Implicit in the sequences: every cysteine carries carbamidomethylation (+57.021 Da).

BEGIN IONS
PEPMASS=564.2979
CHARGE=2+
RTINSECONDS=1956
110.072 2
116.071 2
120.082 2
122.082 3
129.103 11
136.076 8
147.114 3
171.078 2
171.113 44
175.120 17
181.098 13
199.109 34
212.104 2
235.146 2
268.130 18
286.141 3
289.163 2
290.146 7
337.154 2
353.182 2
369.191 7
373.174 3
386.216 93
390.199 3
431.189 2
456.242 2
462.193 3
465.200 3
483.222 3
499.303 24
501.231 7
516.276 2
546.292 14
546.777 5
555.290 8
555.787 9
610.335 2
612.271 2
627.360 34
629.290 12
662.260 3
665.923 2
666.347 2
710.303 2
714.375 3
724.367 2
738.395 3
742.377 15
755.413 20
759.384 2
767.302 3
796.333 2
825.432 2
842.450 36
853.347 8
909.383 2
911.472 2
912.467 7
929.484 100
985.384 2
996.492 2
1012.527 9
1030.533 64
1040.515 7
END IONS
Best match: PTSSQQIPNR (firm, 99%)
Elemental formula: C46H78N16O17 | Monoisotopic mass: 1126.5731 Da | Precursor error: +7.2 ppm | Intensity explained: 84% | Bond coverage: 9 of 9 | Protein: Probable methyltransferase-like protein 25 (METTL25, Q8N6Q8) | Position in protein: 325-334 | Taxon: Homo sapiens | Precursor neutral mass: 1126.581 Da | Order taken from the database: none
Matched peaks: 175.12 [y1]; 289.16 [y2]; 386.22 [y3]; 499.30 [y4]; 627.36 [y5]; 755.41 [y6]; 842.45 [y7]; 929.48 [y8]; 1030.53 [y9]; 199.11 [b2]; 286.14 [b3]; 373.17 [b4]; 501.23 [b5]; 629.29 [b6]; 742.38 [b7]; 369.19 [y3-NH3]; 610.34 [y5-NH3]; 738.40 [y6-NH3]; 825.43 [y7-NH3]; 911.47 [y8-H2O]; 912.47 [y8-NH3]; 456.24 [y8-H2O^2+]; 1012.53 [y9-H2O]; 181.10 [b2-H2O]; 268.13 [b3-H2O]; 483.22 [b5-H2O]; 612.27 [b6-NH3]; 724.37 [b7-H2O]; 171.11 [a2]; 555.29 [p-H2O^2+]; 555.79 [p-NH3^2+]; 212.10 [int. PN]; 431.19 [int. SSQQ]

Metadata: organism=Homo sapiens. Spectra were acquired by HCD fragmentation.